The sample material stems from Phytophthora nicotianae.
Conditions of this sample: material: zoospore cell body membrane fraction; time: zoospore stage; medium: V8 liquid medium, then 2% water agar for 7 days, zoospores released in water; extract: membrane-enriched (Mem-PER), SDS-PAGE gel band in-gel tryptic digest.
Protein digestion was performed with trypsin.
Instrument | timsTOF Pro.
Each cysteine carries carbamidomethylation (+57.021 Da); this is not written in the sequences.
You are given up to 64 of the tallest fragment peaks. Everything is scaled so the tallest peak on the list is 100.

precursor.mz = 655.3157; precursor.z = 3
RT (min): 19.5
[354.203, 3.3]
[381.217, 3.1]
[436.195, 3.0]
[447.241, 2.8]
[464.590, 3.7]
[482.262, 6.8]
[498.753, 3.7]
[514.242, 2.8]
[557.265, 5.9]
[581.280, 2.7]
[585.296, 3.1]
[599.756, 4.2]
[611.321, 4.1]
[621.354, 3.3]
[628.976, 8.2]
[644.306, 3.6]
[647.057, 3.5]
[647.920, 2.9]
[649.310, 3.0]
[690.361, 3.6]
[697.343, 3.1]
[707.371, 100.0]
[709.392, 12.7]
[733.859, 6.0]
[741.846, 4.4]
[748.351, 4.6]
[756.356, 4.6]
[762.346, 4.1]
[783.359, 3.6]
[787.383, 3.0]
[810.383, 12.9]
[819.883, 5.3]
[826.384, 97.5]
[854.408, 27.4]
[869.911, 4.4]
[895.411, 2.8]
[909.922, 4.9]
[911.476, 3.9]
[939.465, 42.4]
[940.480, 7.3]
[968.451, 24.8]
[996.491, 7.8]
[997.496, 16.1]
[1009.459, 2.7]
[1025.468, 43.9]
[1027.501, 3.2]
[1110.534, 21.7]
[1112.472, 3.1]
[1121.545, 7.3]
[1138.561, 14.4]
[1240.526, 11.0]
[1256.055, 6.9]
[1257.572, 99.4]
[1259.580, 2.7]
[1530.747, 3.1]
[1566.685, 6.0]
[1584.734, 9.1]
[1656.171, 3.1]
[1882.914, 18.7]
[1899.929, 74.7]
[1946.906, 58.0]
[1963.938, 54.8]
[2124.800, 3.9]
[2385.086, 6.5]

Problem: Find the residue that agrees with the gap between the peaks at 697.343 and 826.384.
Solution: The spacing comes out at 129.041. That corresponds to glutamate (E), residue mass 129.043.

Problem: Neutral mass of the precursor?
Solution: Neutral mass = 3 × (m/z − 1.00728) = 1962.925 Da.

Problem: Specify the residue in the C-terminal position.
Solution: K (lysine).

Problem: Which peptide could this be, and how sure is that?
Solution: RPEAWGELGNM[+15.9949]PQTAYK, 99%

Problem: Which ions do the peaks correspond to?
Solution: y6 (707.371), b11 (1257.572), b7 (826.384), precursor (1963.938), y9 (1025.468), b8 (939.465), y7 (854.408), y8 (968.451), b10 (1110.534), y10 (1138.561), b9 (996.491), y4 (482.262), b14-17 (1566.685), b13^2+ (741.846), a8 (911.476), b9^2+ (498.753), b14-18^2+ (783.359), y3 (381.217), b6 (697.343), precursor-18^3+ (649.310), y16-18^2+ (895.411)

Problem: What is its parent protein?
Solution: Uncharacterized protein (L917_07008, W2LCP9), residues 1735 to 1751; it is shared, with other genes numbering 4.

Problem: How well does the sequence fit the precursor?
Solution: Against the calculated m/z of 655.3159, the error is -0.3 ppm.

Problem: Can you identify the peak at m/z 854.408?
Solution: It is y7 at m/z 854.408: the last 7 residues (MPQTAYK), charge 1+.